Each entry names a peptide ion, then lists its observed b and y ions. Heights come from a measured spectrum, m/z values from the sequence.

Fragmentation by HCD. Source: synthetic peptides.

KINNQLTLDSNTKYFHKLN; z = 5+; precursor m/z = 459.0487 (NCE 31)
133.0608=36 (y1)
235.6397=9 (b4²⁺)
242.1863=10 (b2)
246.1448=18 (y2)
299.6690=6 (b5²⁺)
356.2292=18 (b3)
374.2398=25 (y3)
417.8875=7 (y10³⁺)
470.2722=15 (b4)
475.2664=6 (y7²⁺)
493.9245=9 (y12³⁺)
511.2987=21 (y4)
525.7902=9 (y8²⁺)
527.6071=6 (y13³⁺)
582.8116=7 (y9²⁺)
598.3307=42 (b5)
626.3276=40 (y10²⁺)
658.3671=13 (y5)
683.8411=100 (y11²⁺)
740.3832=21 (y12²⁺)
790.9070=4 (y13²⁺)
821.4304=16 (y6)
949.5254=6 (y7)
1050.5731=3 (y8)

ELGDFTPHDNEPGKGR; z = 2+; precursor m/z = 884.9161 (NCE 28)
175.1190=15 (y1)
232.1404=8 (y2)
417.2568=2 (y4)
505.2441=15 (y9²⁺)
514.3096=46 (y5)
553.7705=56 (y10²⁺)
562.2507=2 (b5)
604.2944=15 (y11²⁺)
643.3522=5 (y6)
663.2985=8 (b6)
677.8286=29 (y12²⁺)
735.3420=3 (y13²⁺)
757.3951=20 (y7)
763.8528=22 (y14²⁺)
820.3948=10 (y15²⁺)
872.4221=20 (y8)
897.4101=3 (b8)
1009.4810=8 (y9)
1012.4371=4 (b9)
1106.5337=100 (y10)
1126.4800=3 (b10)
1207.5814=15 (y11)
1255.5226=11 (b11)
1354.6498=3 (y12)

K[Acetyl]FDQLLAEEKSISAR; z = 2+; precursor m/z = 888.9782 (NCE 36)
175.1190=17 (y1)
246.1561=5 (y2)
318.1812=34 (b2)
333.1881=19 (y3)
433.2082=38 (b3)
533.3042=22 (y5)
561.2667=18 (b4)
661.3992=31 (y6)
674.3508=8 (b5)
790.4418=31 (y7)
919.4843=39 (y8)
990.5214=90 (y9)
1103.6055=100 (y10)
1216.6896=48 (y11)
1344.7482=19 (y12)
1459.7751=24 (y13)

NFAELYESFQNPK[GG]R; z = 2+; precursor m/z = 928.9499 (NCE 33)
175.1190=13 (y1)
262.1186=69 (b2)
333.1557=49 (b3)
417.2568=3 (y2)
462.1983=43 (b4)
514.3096=48 (y3)
575.2824=14 (b5)
628.3525=31 (y4)
641.8124=1 (y9²⁺)
738.3457=5 (b6)
756.4111=25 (y5)
798.3943=1 (y12²⁺)
867.3883=2 (b7)
903.4796=30 (y6)
954.4203=2 (b8)
990.5115=79 (y7)
1119.5542=83 (y8)
1229.5474=1 (b10)
1282.6174=100 (y9)
1395.7015=44 (y10)
1524.7441=26 (y11)
1595.7812=17 (y12)

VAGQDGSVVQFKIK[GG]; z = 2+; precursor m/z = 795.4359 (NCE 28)
171.1128=33 (b2)
228.1343=17 (b3)
261.1557=78 (y1)
356.1928=17 (b4)
374.2398=51 (y2)
471.2198=26 (b5)
502.3347=61 (y3)
649.4032=72 (y4)
710.3832=35 (y12²⁺)
714.3417=35 (b8)
745.9017=16 (y13²⁺)
777.4617=80 (y5)
876.5302=100 (y6)
975.5986=39 (y7)
1062.6306=40 (y8)
1088.5371=17 (b11)
1119.6521=70 (y9)
1234.6790=63 (y10)
1329.7162=19 (b13)
1419.7590=16 (y12)

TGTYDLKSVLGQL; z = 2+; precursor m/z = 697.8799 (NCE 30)
132.1019=95 (y1)
159.0764=83 (b2)
260.1241=100 (b3)
260.1605=48 (y2)
317.1819=55 (y3)
430.2660=25 (y4)
538.2144=59 (b5)
568.3215=22 (y10²⁺)
616.3665=16 (y6)
647.3561=14 (y12²⁺)
651.2985=28 (b6)
744.4614=67 (y7)
779.3934=19 (b7)
857.5455=42 (y8)
866.4254=44 (b8)
965.4938=59 (b9)
972.5724=55 (y9)
1078.5779=58 (b10)
1135.6357=61 (y10)
1263.6580=19 (b12)

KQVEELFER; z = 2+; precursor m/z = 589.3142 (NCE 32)
175.1190=13 (y1)
257.1608=7 (b2)
304.1616=4 (y2)
356.2292=5 (b3)
451.2299=8 (y3)
564.3140=13 (y4)
614.3144=1 (b5)
693.3566=18 (y5)
727.3985=2 (b6)
822.3992=44 (y6)
874.4669=1 (b7)
921.4677=100 (y7)
1003.5095=1 (b8)
1049.5262=54 (y8)

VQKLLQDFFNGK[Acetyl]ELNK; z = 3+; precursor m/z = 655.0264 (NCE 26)
147.1128=9 (y1)
228.1343=28 (b2)
261.1557=15 (y2)
337.1976=1 (y5²⁺)
355.7316=3 (b6²⁺)
356.2292=5 (b3)
365.7083=5 (y6²⁺)
374.2398=11 (y3)
413.2451=19 (b7²⁺)
422.7298=10 (y7²⁺)
469.3133=9 (b4)
486.7793=20 (b8²⁺)
496.2640=14 (y8²⁺)
503.2824=17 (y4)
560.3135=5 (b9²⁺)
569.7982=6 (y9²⁺)
582.3973=12 (b5)
617.3350=6 (b10²⁺)
645.8457=3 (b11²⁺)
673.3879=11 (y5)
691.3409=5 (y11²⁺)
710.4559=9 (b6)
730.4094=64 (y6)
730.8984=2 (b12²⁺)
747.8830=3 (y12²⁺)
795.4197=5 (b13²⁺)
825.4828=21 (b7)
844.4523=100 (y7)
868.4725=46 (y14²⁺)
932.5018=11 (y15²⁺)
972.5513=26 (b8)
991.5208=52 (y8)
1119.6198=8 (b9)
1138.5891=8 (y9)
1233.6626=3 (b10)
1253.6161=11 (y10)
1290.6841=2 (b11)

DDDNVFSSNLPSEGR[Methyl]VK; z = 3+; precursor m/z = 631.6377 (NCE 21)
231.0612=5 (b2)
346.0881=3 (b3)
393.7271=3 (y7²⁺)
460.1310=6 (b4)
550.8066=5 (y10²⁺)
559.1995=17 (b5)
594.3226=19 (y11²⁺)
667.8568=100 (y12²⁺)
706.2679=2 (b6)
717.3910=15 (y13²⁺)
774.4125=10 (y14²⁺)
786.4468=3 (y7)
831.9259=13 (y15²⁺)

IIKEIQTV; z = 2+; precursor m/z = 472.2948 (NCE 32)
118.0863=59 (y1)
219.1339=100 (y2)
227.1754=33 (b2)
299.2021=1 (b5²⁺)
347.1925=8 (y3)
355.2704=8 (b3)
363.2314=5 (b6²⁺)
413.7553=2 (b7²⁺)
460.2766=2 (y4)
484.3130=48 (b4)
597.3970=20 (b5)
717.4141=78 (y6)
725.4556=15 (b6)
830.4982=20 (y7)

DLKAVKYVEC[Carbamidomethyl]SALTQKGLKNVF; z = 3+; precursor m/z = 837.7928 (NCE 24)
166.0863=14 (y1)
229.1183=14 (b2)
265.1547=29 (y2)
379.1976=14 (y3)
428.2504=57 (b4)
507.2926=29 (y4)
517.8033=14 (y9²⁺)
527.3188=71 (b5)
655.4138=14 (b6)
677.3981=29 (y6)
682.8476=43 (b12²⁺)
733.3952=29 (y13²⁺)
739.3896=43 (b13²⁺)
789.9135=14 (b14²⁺)
797.9165=29 (y14²⁺)
818.4771=14 (b7)
847.4507=29 (y15²⁺)
853.9427=14 (b15²⁺)
917.9902=43 (b16²⁺)
928.9824=43 (y16²⁺)
993.0298=71 (y17²⁺)
1003.0430=57 (b18²⁺)
1034.5994=43 (y9)
1042.5641=43 (y18²⁺)
1067.0905=100 (b19²⁺)
1078.0826=100 (y19²⁺)
1124.1119=14 (b20²⁺)

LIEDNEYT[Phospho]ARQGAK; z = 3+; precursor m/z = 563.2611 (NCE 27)
147.1128=6 (y1)
227.1754=36 (b2)
275.1714=3 (y3)
315.6877=4 (y6²⁺)
356.2180=3 (b3)
403.2299=2 (y4)
471.2449=3 (b4)
487.7264=3 (y8²⁺)
552.2477=3 (y9²⁺)
559.3311=6 (y5)
609.2692=17 (y10²⁺)
630.3682=8 (y6)
666.7827=26 (y11²⁺)
731.3040=100 (y12²⁺)
787.8459=31 (y13²⁺)
811.3822=4 (y7)
974.4455=4 (y8)